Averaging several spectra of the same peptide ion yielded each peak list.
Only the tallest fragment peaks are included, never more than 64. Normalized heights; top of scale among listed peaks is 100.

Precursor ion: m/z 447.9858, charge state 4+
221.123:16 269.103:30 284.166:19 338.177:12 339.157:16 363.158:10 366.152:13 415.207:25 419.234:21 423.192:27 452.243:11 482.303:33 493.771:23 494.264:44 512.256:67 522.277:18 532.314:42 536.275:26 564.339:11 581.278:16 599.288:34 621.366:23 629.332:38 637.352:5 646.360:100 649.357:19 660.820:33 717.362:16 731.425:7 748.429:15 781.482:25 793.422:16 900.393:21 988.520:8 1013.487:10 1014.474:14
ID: QQVLLGHLDWSPMHK, very high
Modified residues: none
Chemical formula: C81H125N23O21S
Calculated monoisotopic mass: 1787.9141 Da
Matched intensity: 52%
Peak labels:
ion	m/z
int MH	269.103
y2	284.166
b3-H2O	338.177
b3-NH3	339.157
int PMH	366.152
y3	415.207
int GHLD	423.192
b4-NH3	452.243
b9-H2O++	493.771
b9-NH3++	494.264
y4	512.256
b5-H2O	564.339
y5-H2O	581.278
y5	599.288
b6-H2O	621.366
y11++	660.820
y12++	717.362
y7	900.393
y8	1013.487

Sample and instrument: organism=Zea mays. Fragmentation method: CID.